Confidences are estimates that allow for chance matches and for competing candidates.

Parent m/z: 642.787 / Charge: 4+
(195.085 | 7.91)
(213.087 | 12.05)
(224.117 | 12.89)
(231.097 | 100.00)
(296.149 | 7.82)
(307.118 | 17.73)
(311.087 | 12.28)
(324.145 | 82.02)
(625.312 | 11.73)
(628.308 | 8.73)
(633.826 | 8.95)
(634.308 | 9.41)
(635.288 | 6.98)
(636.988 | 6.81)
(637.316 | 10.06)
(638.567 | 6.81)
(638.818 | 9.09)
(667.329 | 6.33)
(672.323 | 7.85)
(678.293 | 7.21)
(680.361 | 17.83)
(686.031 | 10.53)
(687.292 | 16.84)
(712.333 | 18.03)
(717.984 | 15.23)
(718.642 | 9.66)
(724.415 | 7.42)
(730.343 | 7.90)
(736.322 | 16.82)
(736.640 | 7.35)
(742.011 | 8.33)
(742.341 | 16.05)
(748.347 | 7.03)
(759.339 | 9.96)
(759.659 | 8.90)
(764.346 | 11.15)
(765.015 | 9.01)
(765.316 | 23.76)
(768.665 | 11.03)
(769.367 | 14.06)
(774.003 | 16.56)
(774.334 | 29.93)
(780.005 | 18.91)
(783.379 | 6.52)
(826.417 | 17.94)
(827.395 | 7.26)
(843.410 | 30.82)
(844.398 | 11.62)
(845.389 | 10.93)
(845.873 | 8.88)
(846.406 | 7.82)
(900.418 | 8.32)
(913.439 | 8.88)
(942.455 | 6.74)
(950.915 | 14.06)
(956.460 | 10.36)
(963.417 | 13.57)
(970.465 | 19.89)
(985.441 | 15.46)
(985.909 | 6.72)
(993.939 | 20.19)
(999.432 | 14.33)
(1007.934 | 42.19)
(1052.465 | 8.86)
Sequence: WHSESGSFRPDSPGSGNARPNNPD (90%)
Modified residues: none
Molecular formula: C107H154N36O39
Share of listed intensity explained: 32%
Bond coverage: 7 of 23
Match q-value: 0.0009
Neutral mass: 2567.119 Da
Fragment matches: y2 231.097 | y6 712.333 | y7 783.379 | b2 324.145 | b12++ 687.292 | b14++ 764.346 | b21+++ 742.011 | b22+++ 780.005 | y2-H2O 213.087 | b12-H2O++ 678.293 | a2 296.149 | b21+++ 13C 742.341

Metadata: This one is from Homo sapiens. Sample conditions: material: blood serum; clinical group: healthy; extract: endogenous peptides (below 10 kDa ultrafiltrate, C18 desalted). Undigested sample; no protease applied. Spectra from Q Exactive HF.